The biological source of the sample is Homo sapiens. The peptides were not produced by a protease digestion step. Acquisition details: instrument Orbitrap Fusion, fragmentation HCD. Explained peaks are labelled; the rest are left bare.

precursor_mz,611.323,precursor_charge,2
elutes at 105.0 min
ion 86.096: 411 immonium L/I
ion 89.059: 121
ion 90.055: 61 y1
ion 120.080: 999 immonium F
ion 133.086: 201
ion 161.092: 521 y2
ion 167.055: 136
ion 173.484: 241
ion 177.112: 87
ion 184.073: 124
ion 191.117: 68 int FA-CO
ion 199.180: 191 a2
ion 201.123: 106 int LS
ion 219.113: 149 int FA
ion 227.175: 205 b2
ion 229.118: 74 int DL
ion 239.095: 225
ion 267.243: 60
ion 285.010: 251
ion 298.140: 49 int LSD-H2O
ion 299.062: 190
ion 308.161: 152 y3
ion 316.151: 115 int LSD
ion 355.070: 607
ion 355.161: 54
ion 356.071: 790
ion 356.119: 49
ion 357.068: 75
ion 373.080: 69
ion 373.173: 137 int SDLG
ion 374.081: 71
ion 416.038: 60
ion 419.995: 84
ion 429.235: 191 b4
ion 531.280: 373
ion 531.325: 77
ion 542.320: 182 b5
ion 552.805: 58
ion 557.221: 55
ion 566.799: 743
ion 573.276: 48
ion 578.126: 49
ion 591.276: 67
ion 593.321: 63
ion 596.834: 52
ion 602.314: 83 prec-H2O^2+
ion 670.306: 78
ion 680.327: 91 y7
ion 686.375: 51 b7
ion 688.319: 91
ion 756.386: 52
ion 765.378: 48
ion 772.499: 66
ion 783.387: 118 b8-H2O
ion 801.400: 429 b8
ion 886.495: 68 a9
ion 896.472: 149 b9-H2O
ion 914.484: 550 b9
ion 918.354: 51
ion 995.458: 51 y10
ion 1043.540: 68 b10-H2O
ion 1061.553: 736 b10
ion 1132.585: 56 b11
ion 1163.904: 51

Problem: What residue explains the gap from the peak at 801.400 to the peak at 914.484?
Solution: Here the gap is 113.084, a match for leucine or isoleucine (L/I) with its residue mass of 113.084.

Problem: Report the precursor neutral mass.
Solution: It is 1220.631 Da, since (m/z − 1.00728) × 2 gives that value.

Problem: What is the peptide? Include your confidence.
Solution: LLSDLGSDIFAA - 99%

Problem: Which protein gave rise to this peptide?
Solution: Arf-GAP domain and FG repeat-containing protein 1 (AGFG1, P52594), residues 199 to 210.